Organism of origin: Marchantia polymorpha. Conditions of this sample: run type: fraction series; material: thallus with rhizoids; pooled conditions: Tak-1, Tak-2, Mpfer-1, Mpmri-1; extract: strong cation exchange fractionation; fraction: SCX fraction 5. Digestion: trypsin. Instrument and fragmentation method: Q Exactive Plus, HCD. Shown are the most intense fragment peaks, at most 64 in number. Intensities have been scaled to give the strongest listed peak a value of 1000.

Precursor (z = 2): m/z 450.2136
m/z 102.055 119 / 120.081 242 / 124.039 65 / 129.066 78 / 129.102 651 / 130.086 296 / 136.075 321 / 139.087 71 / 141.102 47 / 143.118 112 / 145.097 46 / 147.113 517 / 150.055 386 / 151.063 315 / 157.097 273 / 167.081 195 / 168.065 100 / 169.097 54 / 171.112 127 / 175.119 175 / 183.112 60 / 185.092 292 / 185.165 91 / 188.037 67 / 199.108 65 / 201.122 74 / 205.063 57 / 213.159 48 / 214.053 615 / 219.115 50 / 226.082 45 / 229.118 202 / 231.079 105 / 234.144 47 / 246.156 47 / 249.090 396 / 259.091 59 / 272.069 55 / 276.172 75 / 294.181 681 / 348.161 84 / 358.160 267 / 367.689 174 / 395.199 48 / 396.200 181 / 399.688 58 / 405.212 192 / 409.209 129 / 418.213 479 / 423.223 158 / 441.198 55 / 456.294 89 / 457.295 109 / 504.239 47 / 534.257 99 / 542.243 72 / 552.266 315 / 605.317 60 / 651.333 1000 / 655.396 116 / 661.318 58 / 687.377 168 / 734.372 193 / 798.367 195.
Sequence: TM(ox)VEEFK (prob. 99%)
Theoretical neutral mass: 898.4106 Da
Bond coverage: 6 of 6
Protein match: TOG domain-containing protein (AXG93_1440s1130, A0A176W1X6)
Protein positions: 811-817
Protein's organism: Marchantia polymorpha
Observed mass: 898.413 Da
Ions assigned:
102.055 E immonium
120.081 F immonium
129.102 y1-H2O
130.086 y1-NH3
147.113 y1
185.092 b2-CH4SO
231.079 b2-H2O
249.090 b2
276.172 y2-H2O
294.181 y2
348.161 b3
358.160 internal VEE
367.689 y6-CH4SO++
399.688 y6++
405.212 y3-H2O
418.213 parent-CH4SO++
423.223 y3
534.257 y4-H2O
542.243 b5-CH4SO
552.266 y4
651.333 y5
734.372 y6-CH4SO
798.367 y6